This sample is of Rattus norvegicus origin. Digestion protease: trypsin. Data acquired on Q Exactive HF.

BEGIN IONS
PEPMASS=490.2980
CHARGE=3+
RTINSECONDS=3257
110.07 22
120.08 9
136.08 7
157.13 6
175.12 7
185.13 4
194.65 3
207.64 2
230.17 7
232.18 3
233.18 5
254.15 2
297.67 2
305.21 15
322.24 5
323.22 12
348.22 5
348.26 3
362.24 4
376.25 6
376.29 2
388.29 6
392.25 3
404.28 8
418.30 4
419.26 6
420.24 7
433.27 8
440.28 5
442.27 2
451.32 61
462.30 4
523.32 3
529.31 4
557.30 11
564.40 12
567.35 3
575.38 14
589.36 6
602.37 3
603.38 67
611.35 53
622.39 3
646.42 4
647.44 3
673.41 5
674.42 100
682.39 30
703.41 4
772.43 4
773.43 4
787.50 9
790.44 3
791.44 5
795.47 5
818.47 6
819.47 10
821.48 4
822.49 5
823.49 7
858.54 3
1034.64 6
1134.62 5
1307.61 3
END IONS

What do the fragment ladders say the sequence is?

Since the precursor at m/z 490.2980 has charge 3+, its neutral mass is 1467.872 Da.

The y ions, taken from the C-terminus, build up from water plus a proton (19.018):
y1 451.32: +432.30 = K(+304.21)
y2 611.35: +160.03 = C(+57.02)
y3 682.39: +71.04 = A
y4 795.47: +113.08 = L/I
Delta mass, final y ion to intact peptide (MH+): 673.41 = a gap that this step does not resolve

b ladder, starting at 1.007 for a proton, read from the N-terminus:
b1 362.24: +361.23 = G with the terminal +304.21
b2 433.27: +71.03 = A
b4 603.38: +170.11 = possibly A + V, or G + L/I (order not shown)
b5 674.42: +71.04 = A
b6 787.50: +113.08 = L/I
b7 858.54: +71.04 = A
Taking water and the last b ion from MH+ leaves 592.33 = possibly C(+57.02) + K(+304.21) (order not shown)

Sequence with mass gaps: (tmtpro)-GA(170.11 Da)ALAC(cam)K(tmtpro). L is written for L/I.

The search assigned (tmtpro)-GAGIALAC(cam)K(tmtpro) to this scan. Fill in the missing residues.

170.11 Da is GI, whose residues add up to 170.106.
The whole peptide comes to 1467.873 Da, against 1467.872 measured.

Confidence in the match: 0.99
Explained peaks:
y1 +K(tmtpro) 451.32
y2 +C(cam) 611.35
y3 +A 682.39
y4 +L 795.47
b1 +(tmtpro)-G 362.24
b2 +A 433.27
b4 +GI 603.38
b5 +A 674.42
b6 +L 787.50
b7 +A 858.54
y2-NH3^2 297.67
a3 462.30
a4 575.38
a5 646.42
int. IA-CO 157.13
int. IA 185.13
tag ion 305.21